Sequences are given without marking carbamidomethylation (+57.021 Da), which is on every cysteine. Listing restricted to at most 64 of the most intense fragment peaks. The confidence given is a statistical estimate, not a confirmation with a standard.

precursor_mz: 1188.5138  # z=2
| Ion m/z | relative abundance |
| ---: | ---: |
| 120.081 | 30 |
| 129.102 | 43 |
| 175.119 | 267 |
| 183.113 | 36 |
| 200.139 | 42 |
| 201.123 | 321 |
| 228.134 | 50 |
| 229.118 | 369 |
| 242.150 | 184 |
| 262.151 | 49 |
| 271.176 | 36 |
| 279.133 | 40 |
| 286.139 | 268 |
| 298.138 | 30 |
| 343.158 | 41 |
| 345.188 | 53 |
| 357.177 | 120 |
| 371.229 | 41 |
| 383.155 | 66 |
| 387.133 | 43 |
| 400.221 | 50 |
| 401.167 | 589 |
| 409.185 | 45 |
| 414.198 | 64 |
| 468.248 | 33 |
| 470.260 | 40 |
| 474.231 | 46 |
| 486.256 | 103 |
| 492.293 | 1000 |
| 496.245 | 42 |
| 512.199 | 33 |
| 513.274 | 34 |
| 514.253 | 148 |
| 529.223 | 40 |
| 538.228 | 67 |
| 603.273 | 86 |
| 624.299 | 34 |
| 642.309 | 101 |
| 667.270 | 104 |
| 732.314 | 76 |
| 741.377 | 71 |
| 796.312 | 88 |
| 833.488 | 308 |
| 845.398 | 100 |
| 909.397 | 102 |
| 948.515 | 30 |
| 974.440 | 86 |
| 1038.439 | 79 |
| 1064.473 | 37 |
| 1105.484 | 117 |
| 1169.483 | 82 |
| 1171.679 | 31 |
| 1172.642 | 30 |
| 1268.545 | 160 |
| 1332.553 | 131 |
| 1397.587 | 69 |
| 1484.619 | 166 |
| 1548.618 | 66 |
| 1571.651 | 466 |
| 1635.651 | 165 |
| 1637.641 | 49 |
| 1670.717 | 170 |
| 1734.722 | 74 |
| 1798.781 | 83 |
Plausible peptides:
  DLGDIQVSSEYMELEEEM(ox)SR (confidence 0.99)
Elemental formula: C97H154N24O41S2 | Share of listed intensity explained: 73% | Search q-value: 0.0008 | Precursor neutral mass: 2375.013 Da | Order not shown by the fragments: D1-L2, S9-E10
Matched peaks:
y1	175.119
internal QV-CO	200.139
a2	201.123
internal QV	228.134
b2	229.118
internal IQ	242.150
y2	262.151
b3	286.139
y3-CH4SO	345.188
internal DIQ	357.177
b4-H2O	383.155
b4	401.167
y3	409.185
internal GDIQ	414.198
y4-CH4SO	474.231
a5	486.256
b5-H2O	496.245
b5	514.253
y4	538.228
y5-CH4SO	603.273
b6-H2O	624.299
b6	642.309
y5	667.270
y6-CH4SO	732.314
b7	741.377
y6	796.312
y7-CH4SO	845.398
y7	909.397
y8-CH4SO	974.440
y8	1038.439
y9-CH4SO	1105.484
y9	1169.483
y10-CH4SO	1268.545
y10	1332.553
y11-CH4SO	1397.587
y12-CH4SO	1484.619
y12	1548.618
y13-CH4SO	1571.651
y13	1635.651
y14-CH4SO	1670.717
y14	1734.722
y15-CH4SO	1798.781

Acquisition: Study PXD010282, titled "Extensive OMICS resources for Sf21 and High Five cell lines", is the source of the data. The study's record names Spodoptera frugiperda and Trichoplusia ni. Recorded for this sample: strain: Sf21; material: cells; extract: tryptic peptides, high pH reversed-phase prefractionated; method: MaxQuant Andromeda peak list, HCD FTMS. The proteins underwent trypsin digestion. Fragments with a clear isotope pattern were recalculated as singly charged ions.